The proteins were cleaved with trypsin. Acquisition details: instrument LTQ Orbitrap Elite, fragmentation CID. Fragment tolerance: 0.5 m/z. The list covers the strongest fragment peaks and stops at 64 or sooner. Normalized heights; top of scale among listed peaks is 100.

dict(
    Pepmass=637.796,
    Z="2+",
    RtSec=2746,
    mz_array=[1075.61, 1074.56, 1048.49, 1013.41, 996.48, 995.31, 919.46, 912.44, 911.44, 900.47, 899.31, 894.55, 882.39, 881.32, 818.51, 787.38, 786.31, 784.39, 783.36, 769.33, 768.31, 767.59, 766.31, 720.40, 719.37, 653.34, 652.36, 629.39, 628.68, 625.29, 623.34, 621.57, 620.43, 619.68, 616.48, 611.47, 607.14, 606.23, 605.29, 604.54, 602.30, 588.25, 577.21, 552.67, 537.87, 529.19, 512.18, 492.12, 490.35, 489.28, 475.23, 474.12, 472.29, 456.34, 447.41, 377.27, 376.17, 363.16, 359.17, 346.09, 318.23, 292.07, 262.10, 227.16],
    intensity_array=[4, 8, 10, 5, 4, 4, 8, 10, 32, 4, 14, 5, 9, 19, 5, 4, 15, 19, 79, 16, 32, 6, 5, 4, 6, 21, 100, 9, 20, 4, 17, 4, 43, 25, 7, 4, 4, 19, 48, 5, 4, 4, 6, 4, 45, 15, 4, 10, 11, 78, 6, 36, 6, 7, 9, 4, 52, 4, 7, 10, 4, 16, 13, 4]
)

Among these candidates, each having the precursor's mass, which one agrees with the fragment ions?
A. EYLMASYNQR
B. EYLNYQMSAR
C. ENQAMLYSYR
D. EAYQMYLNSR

Candidate D: EAYQMYLNSR.

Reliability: 0.99
Labelled peaks: y(2) 262.10, b(3)-18 346.09, y(3)-17 359.17, y(3) 376.17, y(3) M+1 377.27, y(7)-18^2 447.41, y(7)^2 456.34, y(4)-17 472.29, b(4)-18 474.12, y(4) 489.28, y(4) M+1 490.35, b(4) 492.12, y(8)^2 537.87, b(5)-18 605.29, b(5) 623.34, precursor-18^2 628.68, y(5) 652.36, y(5) M+1 653.34, y(6)-17 766.31, b(6)-18 768.31, b(6)-18 M+1 769.33, y(6) 783.36, y(6) M+1 784.39, b(6) 786.31, b(6) M+1 787.38, b(7)-18 881.32, b(7) 899.31, b(7) M+1 900.47, y(7) 911.44, y(7) M+1 912.44, b(8)-17 996.48, b(8) 1013.41, y(8) 1074.56, y(8) M+1 1075.61